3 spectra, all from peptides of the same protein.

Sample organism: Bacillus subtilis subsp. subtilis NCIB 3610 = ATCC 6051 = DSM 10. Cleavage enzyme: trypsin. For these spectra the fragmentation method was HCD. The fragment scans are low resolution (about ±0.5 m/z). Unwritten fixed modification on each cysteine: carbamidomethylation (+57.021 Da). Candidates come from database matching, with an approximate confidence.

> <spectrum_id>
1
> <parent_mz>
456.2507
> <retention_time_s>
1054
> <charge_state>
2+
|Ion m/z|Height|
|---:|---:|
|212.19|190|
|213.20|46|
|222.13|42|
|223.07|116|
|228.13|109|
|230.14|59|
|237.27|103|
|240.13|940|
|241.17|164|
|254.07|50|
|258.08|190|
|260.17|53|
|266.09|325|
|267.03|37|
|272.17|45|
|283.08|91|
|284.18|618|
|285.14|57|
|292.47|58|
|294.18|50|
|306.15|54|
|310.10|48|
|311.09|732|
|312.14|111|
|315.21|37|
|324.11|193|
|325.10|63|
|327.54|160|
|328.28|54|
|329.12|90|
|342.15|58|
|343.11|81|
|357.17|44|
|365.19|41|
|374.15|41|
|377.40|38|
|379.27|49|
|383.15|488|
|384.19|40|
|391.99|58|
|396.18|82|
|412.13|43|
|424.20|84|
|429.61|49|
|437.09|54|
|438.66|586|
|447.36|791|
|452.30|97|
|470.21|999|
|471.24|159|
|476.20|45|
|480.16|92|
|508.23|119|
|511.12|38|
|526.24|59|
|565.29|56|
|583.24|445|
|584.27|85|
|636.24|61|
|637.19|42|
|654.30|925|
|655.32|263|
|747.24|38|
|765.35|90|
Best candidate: EQALSVHK
Reliability: firm, 99%
Explained peaks: 230.14 is a2, 240.13 is b2-H2O, 258.08 is b2, 266.09 is y2-H2O, 284.18 is y2, 311.09 is b3-H2O, 327.54 is y6 2+, 329.12 is b3, 365.19 is y3-H2O, 383.15 is y3, 384.19 is y3 M+1, 424.20 is b4-H2O, 447.36 is prec-H2O 2+, 470.21 is y4, 471.24 is y4 M+1, 511.12 is b5-H2O, 565.29 is y5-H2O, 583.24 is y5, 584.27 is y5 M+1, 636.24 is y6-H2O, 654.30 is y6, 655.32 is y6 M+1, 747.24 is b7-H2O, 765.35 is b7

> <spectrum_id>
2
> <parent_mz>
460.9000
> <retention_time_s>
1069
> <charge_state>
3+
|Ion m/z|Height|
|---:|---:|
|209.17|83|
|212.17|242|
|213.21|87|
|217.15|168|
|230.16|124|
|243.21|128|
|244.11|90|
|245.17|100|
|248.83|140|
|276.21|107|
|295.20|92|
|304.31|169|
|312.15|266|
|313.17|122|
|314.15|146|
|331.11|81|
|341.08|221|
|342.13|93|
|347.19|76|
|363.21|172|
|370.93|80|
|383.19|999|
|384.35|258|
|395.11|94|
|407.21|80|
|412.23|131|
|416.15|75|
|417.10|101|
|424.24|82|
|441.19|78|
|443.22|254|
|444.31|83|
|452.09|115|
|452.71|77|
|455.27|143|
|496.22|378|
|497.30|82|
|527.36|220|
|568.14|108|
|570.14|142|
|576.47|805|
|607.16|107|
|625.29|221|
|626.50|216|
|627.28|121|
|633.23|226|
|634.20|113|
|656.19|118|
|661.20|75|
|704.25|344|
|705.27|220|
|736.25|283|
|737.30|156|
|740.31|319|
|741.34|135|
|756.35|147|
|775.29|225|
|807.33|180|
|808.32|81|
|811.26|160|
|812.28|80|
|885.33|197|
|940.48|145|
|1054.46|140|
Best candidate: KTPNEADEIAHR
Reliability: firm, 99%
Explained peaks: 230.16 is b2, 248.83 is y4 2+, 312.15 is y2, 370.93 is y6 2+, 383.19 is y3, 384.35 is y3 M+1, 441.19 is b4, 443.22 is b8 2+, 496.22 is y4, 497.30 is y4 M+1, 570.14 is b5, 576.47 is y10 2+, 625.29 is y5, 740.31 is y6, 741.34 is y6 M+1, 756.35 is b7, 811.26 is y7, 812.28 is y7 M+1, 885.33 is b8, 940.48 is y8, 1054.46 is y9

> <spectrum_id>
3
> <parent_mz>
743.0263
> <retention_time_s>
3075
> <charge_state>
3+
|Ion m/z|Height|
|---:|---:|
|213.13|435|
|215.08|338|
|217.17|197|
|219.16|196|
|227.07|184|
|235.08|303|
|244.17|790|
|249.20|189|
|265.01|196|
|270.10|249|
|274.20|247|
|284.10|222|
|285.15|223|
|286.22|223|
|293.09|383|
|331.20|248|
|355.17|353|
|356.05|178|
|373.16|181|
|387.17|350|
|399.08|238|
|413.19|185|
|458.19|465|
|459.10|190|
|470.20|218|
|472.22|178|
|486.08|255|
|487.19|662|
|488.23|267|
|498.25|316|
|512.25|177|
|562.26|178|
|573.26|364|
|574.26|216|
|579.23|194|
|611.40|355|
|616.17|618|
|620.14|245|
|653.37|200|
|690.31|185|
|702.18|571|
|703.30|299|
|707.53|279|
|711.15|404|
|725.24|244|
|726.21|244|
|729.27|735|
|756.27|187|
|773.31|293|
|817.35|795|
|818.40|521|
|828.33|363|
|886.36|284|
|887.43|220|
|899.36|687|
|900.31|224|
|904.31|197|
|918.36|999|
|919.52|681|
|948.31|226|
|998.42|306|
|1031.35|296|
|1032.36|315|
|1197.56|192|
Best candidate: AGSSGQAMTIYELTDEDALVR
Reliability: firm, 99%
Explained peaks: 274.20 is y2, 387.17 is y3, 458.19 is y4, 459.10 is y4 M+1, 470.20 is b6-H2O, 573.26 is y5, 653.37 is y11-H2O 2+, 690.31 is b8, 702.18 is y6, 703.30 is y6 M+1, 773.31 is b9-H2O, 817.35 is y7, 818.40 is y7 M+1, 828.33 is b16 2+, 886.36 is b10-H2O, 904.31 is b10, 918.36 is y8, 919.52 is y8 M+1, 1031.35 is y9

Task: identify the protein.
DEAD-box ATP-dependent RNA helicase CshB (cshB, P54475).

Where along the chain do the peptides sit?
EQALSVHK (142-149), AGSSGQAMTIYELTDEDALVR (339-359), KTPNEADEIAHR (391-402).

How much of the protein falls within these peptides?
Coverage 9% (41/438 residues).